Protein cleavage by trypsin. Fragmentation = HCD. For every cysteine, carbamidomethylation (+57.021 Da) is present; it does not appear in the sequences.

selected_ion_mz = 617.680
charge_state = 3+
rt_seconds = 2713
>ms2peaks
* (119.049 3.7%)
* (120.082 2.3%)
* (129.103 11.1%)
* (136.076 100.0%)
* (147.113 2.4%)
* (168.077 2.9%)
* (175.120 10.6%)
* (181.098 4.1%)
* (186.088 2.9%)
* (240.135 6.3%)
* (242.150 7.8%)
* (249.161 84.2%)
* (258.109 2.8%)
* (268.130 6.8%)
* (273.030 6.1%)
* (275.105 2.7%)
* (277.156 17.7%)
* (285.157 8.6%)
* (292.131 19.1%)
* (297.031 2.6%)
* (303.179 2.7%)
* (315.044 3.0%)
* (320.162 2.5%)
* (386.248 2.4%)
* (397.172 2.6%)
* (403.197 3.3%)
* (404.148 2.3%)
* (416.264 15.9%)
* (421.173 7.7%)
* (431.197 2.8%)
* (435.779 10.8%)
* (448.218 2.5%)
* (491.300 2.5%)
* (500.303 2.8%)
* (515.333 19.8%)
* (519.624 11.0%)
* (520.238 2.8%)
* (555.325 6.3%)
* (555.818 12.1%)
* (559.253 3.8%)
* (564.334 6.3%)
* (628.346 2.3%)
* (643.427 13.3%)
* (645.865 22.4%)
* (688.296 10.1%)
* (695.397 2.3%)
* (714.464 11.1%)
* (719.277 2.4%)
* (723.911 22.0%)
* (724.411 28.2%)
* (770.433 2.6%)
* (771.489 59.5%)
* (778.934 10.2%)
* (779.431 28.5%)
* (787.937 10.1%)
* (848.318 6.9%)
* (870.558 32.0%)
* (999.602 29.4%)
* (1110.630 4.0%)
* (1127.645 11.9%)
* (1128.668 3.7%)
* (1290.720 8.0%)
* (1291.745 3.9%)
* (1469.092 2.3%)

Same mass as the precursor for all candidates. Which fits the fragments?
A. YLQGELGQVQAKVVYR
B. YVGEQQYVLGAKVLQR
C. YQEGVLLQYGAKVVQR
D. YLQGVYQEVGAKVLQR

D, sequence YLQGVYQEVGAKVLQR.

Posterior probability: 99%
Peak identities: 175.120 is y1 | 303.179 is y2 | 416.264 is y3 | 515.333 is y4 | 643.427 is y5 | 714.464 is y6 | 771.489 is y7 | 386.248 is y7^2 | 870.558 is y8 | 435.779 is y8^2 | 999.602 is y9 | 500.303 is y9^2 | 1127.645 is y10 | 564.334 is y10^2 | 1290.720 is y11 | 645.865 is y11^2 | 695.397 is y12^2 | 723.911 is y13^2 | 787.937 is y14^2 | 277.156 is b2 | 491.300 is y9-18^2 | 1110.630 is y10-17 | 555.325 is y10-18^2 | 555.818 is y10-17^2 | 778.934 is y14-18^2 | 779.431 is y14-17^2 | 249.161 is a2 | 186.088 is internal QG | 242.150 is internal LQ | 258.109 is internal QE | 285.157 is internal QGV | 292.131 is internal YQ | 320.162 is internal GVY | 421.173 is internal YQE | 448.218 is internal QGVY | 520.238 is internal VYQE | 136.076 is immonium Y | 724.411 is y13^2 13C